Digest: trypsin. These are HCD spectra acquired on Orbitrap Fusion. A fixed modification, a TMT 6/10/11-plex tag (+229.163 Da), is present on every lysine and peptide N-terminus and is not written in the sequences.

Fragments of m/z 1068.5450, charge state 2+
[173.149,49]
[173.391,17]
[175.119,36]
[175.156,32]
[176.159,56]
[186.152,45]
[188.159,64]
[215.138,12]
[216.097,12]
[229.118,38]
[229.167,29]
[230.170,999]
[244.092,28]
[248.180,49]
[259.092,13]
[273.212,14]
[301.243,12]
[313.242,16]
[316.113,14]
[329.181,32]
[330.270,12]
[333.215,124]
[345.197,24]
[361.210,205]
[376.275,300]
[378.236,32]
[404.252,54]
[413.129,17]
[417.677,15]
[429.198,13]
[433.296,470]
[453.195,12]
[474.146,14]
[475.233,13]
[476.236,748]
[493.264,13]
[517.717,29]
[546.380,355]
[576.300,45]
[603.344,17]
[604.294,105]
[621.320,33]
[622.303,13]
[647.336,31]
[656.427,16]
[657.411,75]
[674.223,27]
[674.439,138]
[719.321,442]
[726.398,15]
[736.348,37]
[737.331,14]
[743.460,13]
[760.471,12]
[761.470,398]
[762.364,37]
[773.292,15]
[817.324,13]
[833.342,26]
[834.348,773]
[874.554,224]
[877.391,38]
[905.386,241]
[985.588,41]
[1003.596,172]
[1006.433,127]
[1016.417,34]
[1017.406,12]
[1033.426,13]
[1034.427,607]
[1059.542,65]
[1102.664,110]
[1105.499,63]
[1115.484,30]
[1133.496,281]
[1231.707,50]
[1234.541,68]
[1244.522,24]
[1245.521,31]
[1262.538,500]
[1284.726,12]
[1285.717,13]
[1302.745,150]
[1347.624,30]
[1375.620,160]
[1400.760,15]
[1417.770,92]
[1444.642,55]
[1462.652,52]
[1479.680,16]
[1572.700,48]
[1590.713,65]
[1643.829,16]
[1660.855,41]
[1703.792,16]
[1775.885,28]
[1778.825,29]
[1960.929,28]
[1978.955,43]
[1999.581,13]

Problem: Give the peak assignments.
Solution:
- int(SQ), 216.097
- int(EV), 229.118
- intact tag, 230.170
- int(DQ), 244.092
- int(DAE), 316.113
- int(ISQ), 329.181
- a1, 333.215
- b1, 361.210
- y1, 376.275
- int(AEVE), 429.198
- y2, 433.296
- int(DQDD), 474.146
- b2, 476.236
- y3, 546.380
- a3, 576.300
- b3, 604.294
- y4-H2O, 656.427
- y4-NH3, 657.411
- y4, 674.439
- b4, 719.321
- y5-H2O, 743.460
- y5, 761.470
- b5-NH3, 817.324
- b5, 834.348
- y6, 874.554
- a6, 877.391
- b6, 905.386
- y7-H2O, 985.588
- y7, 1003.596
- a7, 1006.433
- b7-H2O, 1016.417
- b7-NH3, 1017.406
- b7, 1034.427
- prec-H2O^2, 1059.542
- y8, 1102.664
- a8, 1105.499
- b8-H2O, 1115.484
- b8, 1133.496
- y9, 1231.707
- a9, 1234.541
- b9-H2O, 1244.522
- b9-NH3, 1245.521
- b9, 1262.538
- y10-H2O, 1284.726
- y10-NH3, 1285.717
- y10, 1302.745
- a10, 1347.624
- b10, 1375.620
- y11, 1417.770
- b11-H2O, 1444.642
- b11, 1462.652
- b12-H2O, 1572.700
- b12, 1590.713
- y13-NH3, 1643.829
- y13, 1660.855
- b13, 1703.792
- y14, 1775.885

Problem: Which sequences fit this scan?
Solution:
  MDQDDAEVEISQLGK (prob. 0.99)

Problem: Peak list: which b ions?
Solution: b1, b2, b3, b4, b5, b6, b7, b8, b9, b10, b11, b12 and b13.